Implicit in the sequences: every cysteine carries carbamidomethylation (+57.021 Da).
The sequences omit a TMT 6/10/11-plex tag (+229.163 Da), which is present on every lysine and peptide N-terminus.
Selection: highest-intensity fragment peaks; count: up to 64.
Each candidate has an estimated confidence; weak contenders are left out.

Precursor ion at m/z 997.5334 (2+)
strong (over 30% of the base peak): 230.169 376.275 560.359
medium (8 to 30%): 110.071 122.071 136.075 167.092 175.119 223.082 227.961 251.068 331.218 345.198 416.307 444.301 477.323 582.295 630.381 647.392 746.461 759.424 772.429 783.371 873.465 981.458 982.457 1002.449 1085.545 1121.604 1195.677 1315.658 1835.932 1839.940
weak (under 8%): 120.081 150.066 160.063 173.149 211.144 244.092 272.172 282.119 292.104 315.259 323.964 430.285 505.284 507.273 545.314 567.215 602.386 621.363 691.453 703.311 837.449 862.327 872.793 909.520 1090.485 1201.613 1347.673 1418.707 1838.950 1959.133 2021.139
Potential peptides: {"TIWENPDYVSPSK": 0.99}
Mods: only the fixed ones | Elemental formula: C86[13C]8H142N18[15N]2O27 | Theoretical neutral mass: 1993.0562 Da | Explained intensity: 45% | Bond coverage: 10 of 12 | Neutral mass: 1993.052 Da
Explained peaks:
136.075	immonium Y
230.169	intact tag
331.218	b1+
376.275	y1+
416.307	a2+
444.301	b2+
560.359	y3+
602.386	a3+
630.381	b3+
647.392	y4+
746.461	y5+
759.424	b4+
873.465	b5+
909.520	y6+
1085.545	b7+
1121.604	y8+
1347.673	b9+

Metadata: The biological material was derived from Drosophila melanogaster. Experimental condition: material: embryos; time: 18-24 h after egg laying; extract: anti-HA immunoprecipitation; mixed conditions: BRWD3-HA IP and Oregon-R control IP, 3 replicates each. Digestion: trypsin. Fragment spectra were generated by HCD and measured on Orbitrap Fusion.